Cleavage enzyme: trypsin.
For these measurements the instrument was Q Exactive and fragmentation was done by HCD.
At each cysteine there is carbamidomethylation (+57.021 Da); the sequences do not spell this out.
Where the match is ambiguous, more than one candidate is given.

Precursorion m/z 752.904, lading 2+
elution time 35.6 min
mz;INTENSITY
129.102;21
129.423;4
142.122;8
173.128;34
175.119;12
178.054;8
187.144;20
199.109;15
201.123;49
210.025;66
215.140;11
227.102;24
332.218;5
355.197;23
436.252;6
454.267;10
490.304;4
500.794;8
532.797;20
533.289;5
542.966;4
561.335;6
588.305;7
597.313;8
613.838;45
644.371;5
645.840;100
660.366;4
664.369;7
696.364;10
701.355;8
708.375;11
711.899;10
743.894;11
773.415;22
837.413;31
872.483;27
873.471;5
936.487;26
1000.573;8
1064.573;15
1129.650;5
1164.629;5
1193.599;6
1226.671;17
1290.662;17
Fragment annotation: {"175.119": "y1", "490.304": "y4", "561.335": "y5", "708.375": "y6", "837.413": "y7", "936.487": "y8", "1064.573": "y9", "532.797": "y9(2+)", "1193.599": "y10", "597.313": "y10(2+)", "1290.662": "y11", "645.840": "y11(2+)", "696.364": "y12(2+)", "215.140": "b2", "644.371": "y6-CH4SO", "773.415": "y7-CH4SO", "872.483": "y8-CH4SO", "1000.573": "y9-CH4SO", "500.794": "y9-CH4SO(2+)", "588.305": "y10-H2O(2+)", "1226.671": "y11-CH4SO", "613.838": "y11-CH4SO(2+)", "664.369": "y12-CH4SO(2+)", "187.144": "a2", "743.894": "prec-H2O(2+)", "199.109": "internal-TP", "227.102": "internal-PE", "355.197": "internal-PEK", "454.267": "internal-PEKV"}
Best match: LTPEKVEM(ox)ATLTR
Probability correct: 0.99
Chemical formula: C64H113N17O22S
Share of listed intensity explained: 68%
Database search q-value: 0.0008
Precursor neutral mass: 1503.793 Da
Order not fixed by the main ion series: T10-T12